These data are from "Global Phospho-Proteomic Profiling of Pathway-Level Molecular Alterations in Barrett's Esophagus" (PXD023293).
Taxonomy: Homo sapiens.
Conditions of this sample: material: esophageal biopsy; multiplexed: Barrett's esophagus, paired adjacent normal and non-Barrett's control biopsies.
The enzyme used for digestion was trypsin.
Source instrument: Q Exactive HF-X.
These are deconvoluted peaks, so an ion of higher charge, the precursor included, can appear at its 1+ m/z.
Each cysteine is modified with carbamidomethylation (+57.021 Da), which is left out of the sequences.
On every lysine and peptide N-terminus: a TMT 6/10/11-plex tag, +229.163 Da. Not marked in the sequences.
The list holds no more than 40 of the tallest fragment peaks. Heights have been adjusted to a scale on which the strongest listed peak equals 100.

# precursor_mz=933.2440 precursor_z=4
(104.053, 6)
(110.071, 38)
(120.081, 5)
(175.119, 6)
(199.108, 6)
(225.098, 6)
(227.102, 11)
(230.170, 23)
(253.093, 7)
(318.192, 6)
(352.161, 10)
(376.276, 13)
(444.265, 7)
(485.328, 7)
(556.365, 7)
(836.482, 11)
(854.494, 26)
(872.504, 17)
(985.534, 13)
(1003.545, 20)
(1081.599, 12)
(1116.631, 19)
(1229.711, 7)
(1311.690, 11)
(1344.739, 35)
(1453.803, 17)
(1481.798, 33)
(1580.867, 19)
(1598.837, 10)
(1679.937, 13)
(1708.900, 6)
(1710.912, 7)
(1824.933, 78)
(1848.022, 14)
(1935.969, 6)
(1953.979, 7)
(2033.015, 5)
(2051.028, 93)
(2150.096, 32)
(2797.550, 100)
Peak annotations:
y1 +R	175.119
y6	1081.599
y8 +TE	1311.690
y11 +SSL	1598.837
y13 +PE	1824.933
y14 +E	1953.979
y15 +P	2051.028
y16 +V	2150.096
b3 +AAL	485.328
b4 +A	556.365
b8	872.504
b9 +M	1003.545
b10 +I	1116.631
b11 +I	1229.711
b12 +D	1344.739
b13 +H	1481.798
b14 +V	1580.867
b15 +V	1679.937
y14-H2O	1935.969
y15-H2O	2033.015
b8-H2O	854.494
b9-H2O	985.534
a13	1453.803
int. PE-CO	199.108
int. DH-CO	225.098
int. PE	227.102
int. DH	253.093
int. DHV	352.161
Imm-M	104.053
Imm-H	110.071
tag ion	230.170
Candidate peptides:
1. AALAGGTTMIIDHVVPEPESSLTEAYEKWR (99%)
Modifications: only the fixed ones | Elemental formula: C161[13C]8H267N39[15N]2O51S | Mass error: -0.5 ppm | Observed mass: 3728.947 Da | Stretches of unproven order: A1-L3, G5-T8, P18-E19, S20-L22, T23-E24, A25-W29